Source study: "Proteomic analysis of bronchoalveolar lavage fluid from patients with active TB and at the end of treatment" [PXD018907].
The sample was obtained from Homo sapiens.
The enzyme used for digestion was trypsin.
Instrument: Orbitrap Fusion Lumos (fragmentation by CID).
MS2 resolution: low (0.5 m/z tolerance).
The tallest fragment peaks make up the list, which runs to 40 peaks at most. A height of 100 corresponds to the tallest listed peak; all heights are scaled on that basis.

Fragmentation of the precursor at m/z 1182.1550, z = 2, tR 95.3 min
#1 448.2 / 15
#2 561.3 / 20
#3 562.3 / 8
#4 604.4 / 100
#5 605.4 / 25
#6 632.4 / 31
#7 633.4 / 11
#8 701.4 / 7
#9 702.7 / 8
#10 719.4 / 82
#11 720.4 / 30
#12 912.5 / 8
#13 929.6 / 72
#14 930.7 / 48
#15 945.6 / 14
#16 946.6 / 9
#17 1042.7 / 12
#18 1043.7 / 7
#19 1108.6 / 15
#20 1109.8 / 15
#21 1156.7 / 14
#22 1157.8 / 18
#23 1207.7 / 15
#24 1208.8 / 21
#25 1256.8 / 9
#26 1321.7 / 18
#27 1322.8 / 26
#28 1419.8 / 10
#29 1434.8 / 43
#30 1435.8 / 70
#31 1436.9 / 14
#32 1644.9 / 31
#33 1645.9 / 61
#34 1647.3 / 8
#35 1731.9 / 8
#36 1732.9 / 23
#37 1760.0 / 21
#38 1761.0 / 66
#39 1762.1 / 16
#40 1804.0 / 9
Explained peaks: y4 604.4, y7 929.6, y8 1042.7, y9 1156.7, y13 1644.9, y14 1731.9, b2 448.2, b3 561.3, b4 632.4, b7 945.6, b8 1108.6, b9 1207.7, b10 1321.7, b11 1434.8, b14 1760.0, y7-NH3 912.5, y5 or b5 719.4, b3 iso1 562.3, y4 iso1 605.4, b4 iso1 633.4, y7 iso1 930.7, b7 iso1 946.6, y8 iso1 1043.7
Sequences that fit:
1. (+229.16)-AFLASPEYVNLPIN(+0.98)GNGK(+229.16) (confidence 45%)
2. none of these (confidence 55%)
Observed mass: 2362.295 Da